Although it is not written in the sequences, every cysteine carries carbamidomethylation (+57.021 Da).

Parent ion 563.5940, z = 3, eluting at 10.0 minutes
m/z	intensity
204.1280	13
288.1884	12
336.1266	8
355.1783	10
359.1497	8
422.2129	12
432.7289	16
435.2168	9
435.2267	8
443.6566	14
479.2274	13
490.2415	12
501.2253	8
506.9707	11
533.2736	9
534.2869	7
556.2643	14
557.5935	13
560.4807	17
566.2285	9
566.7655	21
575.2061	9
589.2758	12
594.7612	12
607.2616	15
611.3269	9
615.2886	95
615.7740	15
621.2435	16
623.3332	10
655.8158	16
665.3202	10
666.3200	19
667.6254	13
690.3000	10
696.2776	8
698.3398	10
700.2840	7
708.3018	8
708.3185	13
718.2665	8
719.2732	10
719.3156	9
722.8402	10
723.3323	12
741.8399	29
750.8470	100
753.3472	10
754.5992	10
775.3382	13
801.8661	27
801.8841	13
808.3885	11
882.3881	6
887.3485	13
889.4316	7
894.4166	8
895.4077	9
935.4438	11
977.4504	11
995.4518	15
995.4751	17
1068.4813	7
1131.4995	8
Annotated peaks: 435.22 (y5), 607.26 (y7 +GD), 708.32 (y8 +T), 894.42 (y10 +SV), 995.48 (y11 +T), 566.77 (y12²⁺ +H), 615.29 (y13²⁺ +P), 750.85 (y16²⁺ +GDV), 882.39 (b9), 690.30 (y8-H2O), 977.45 (y11-H2O), 655.82 (y14-H2O²⁺), 741.84 (y16-H2O²⁺), 557.59 (precursor-H2O³⁺)
Peptide: STGDVPHTSVTGDSGSGK (very high)
Modifications: none | Molecular formula: C67H109N21O30 | Calculated monoisotopic mass: 1687.7649 Da | Precursor mass error: -2.8 ppm | Share of listed intensity explained: 39% | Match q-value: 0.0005 | Neutral mass: 1687.760 Da | Stretches of unproven order: S1-T2, G3-V5, G12-D13, S14-K18

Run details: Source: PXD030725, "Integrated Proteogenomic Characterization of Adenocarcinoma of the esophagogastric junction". Species: Homo sapiens. The sample: material: esophagogastric junction tissue. Cleaved with trypsin. Instrument = autoflex.